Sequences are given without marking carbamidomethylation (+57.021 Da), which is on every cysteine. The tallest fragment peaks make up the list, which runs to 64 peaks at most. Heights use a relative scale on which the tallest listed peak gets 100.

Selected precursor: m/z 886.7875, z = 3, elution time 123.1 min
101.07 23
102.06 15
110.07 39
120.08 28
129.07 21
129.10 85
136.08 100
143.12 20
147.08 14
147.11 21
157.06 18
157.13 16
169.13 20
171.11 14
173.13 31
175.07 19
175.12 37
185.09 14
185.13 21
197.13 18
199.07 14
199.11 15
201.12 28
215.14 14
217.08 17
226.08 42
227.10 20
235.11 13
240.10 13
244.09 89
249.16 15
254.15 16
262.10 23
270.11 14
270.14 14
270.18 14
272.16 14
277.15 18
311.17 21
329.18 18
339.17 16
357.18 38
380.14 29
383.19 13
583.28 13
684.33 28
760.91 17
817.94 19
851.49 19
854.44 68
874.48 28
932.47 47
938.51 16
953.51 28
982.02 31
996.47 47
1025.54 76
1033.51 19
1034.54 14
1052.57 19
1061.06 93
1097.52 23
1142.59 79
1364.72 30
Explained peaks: Imm-Q (101.07) | Imm-Y (136.08) | internal GI-CO (143.12) | a2 (147.08) | b2-H2O (157.06) | internal GI (171.11) | internal SL-CO (173.13) | b2 (175.07) | y1 (175.12) | internal IT-H2O (197.13) | internal SL (201.12) | internal IT (215.14) | internal YA (235.11) | b3-H2O (244.09) | internal LY-CO (249.16) | internal GIT-H2O (254.15) | b3 (262.10) | internal LVG (270.18) | internal GIT (272.16) | internal LY (277.15) | internal SQL-H2O (311.17) | internal SQL (329.18) | b4-H2O (357.18) | y5 (583.28) | y6 (684.33) | y14++ (760.91) | y15++ (817.94) | y8 (854.44) | y16++ (874.48) | y17++ (938.51) | y9 (953.51) | y18++ (982.02) | y19++ (1025.54) | y20++ (1061.06) | y21++ (1142.59) | y13 (1364.72)
Ranking:
1. SSSLYASSQLNRPNSLVGITSAYSR (high, 99%)
Modifications: none
Calculated mass: 2657.3409 Da
Precursor error: -0.1 ppm
Share of listed intensity explained: 63%
Backbone bonds with an ion: 16 of 24
Protein: Protein phosphatase 1 regulatory subunit 12A (PPP1R12A, O14974)
Location: 788-812
Organism: Homo sapiens
Measured neutral mass: 2657.341 Da
Residues whose order the peaks leave open: P13-L16, G18-I19, S21-S24

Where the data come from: The sample was taken from Homo sapiens. Experimental condition: material: peripheral blood mononuclear cells; treatment: inflammatory stimulation plus dexamethasone; extract: nuclear proteins; method: Q Exactive LC-MS/MS. The fragments were produced by HCD.